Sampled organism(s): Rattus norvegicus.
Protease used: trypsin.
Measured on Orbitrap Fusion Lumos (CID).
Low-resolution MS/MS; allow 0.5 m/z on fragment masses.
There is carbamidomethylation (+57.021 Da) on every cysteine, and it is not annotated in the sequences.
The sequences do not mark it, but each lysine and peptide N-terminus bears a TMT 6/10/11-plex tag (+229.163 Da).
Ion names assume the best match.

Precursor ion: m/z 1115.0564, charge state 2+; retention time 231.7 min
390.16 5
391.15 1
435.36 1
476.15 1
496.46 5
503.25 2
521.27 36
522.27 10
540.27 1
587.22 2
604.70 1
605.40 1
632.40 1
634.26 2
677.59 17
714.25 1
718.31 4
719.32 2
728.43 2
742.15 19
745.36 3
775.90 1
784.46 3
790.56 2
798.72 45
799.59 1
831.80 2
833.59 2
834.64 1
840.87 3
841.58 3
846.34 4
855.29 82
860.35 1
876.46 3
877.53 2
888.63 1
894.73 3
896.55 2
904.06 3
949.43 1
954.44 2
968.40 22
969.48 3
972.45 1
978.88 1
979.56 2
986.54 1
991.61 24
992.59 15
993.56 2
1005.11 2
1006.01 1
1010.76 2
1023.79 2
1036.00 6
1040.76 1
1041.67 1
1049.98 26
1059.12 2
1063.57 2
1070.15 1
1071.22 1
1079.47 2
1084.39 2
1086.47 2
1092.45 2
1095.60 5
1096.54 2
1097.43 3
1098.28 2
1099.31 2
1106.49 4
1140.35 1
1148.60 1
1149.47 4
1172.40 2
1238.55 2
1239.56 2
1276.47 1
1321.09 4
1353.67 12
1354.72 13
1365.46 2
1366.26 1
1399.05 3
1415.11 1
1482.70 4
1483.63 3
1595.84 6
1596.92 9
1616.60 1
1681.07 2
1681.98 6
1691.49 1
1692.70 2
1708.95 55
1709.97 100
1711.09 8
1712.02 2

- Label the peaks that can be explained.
  521.27 (y4) | 522.27 (y4 iso1) | 634.26 (y5) | 677.59 (b9++) | 728.43 (b4-NH3) | 742.15 (b10++) | 798.72 (b11++) | 855.29 (b12++) | 968.40 (b14++) | 991.61 (b6 or y8) | 1049.98 (b15++) | 1353.67 (y11 or b9) | 1482.70 (b10) | 1483.63 (b10 iso1) | 1595.84 (b11) | 1708.95 (b12)

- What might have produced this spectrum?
  RVFIMDSCDELIPEYL - 98%

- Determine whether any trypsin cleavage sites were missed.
  1: after R1.

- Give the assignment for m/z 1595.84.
  It is b11 at m/z 1595.84: the first 11 residues (RVFIMDSCDEL), charge 1+.